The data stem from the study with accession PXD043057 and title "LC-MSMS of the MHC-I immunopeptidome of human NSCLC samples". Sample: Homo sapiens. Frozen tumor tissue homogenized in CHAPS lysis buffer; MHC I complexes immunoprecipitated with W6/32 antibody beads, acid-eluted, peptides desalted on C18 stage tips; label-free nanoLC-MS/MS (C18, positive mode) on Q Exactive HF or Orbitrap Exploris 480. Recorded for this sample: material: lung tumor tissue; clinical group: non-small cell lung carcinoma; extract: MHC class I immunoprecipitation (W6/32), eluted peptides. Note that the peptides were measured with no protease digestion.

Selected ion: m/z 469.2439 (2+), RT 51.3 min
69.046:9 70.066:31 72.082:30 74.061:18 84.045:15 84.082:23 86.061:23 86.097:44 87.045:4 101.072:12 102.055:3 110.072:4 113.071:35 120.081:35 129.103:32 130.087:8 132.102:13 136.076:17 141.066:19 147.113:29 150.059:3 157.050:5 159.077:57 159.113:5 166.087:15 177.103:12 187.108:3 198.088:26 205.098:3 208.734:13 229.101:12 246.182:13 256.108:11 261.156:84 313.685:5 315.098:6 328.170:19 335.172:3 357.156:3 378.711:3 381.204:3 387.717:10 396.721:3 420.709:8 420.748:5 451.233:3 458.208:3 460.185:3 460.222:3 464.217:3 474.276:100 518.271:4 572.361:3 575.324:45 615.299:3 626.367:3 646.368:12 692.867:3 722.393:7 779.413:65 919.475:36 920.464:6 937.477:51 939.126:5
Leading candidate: GTGFTPMVK
Confidence in the match: confident
Monoisotopic mass: 936.4739 Da; Intensity explained: 59%; Source protein: Cytochrome b5 reductase 4 (CYB5R4, Q7L1T6); Position in protein: 399-407; Residues whose order the peaks leave open: G1-T2, P6-M7
Fragment matches:
147.113 y1
246.182 y2
474.276 y4
575.324 y5
722.393 y6
779.413 y7
159.077 b2
464.217 b5
129.103 y1-H2O
130.087 y1-NH3
381.204 y7-H2O²⁺
141.066 b2-H2O
198.088 b3-H2O
937.477 parent
177.103 int(GF-CO)
205.098 int(GF)
229.101 int(PM)
328.170 int(PMV)
70.066 immonium P
72.082 immonium V
74.061 immonium T
84.082 immonium K-NH3
120.081 immonium F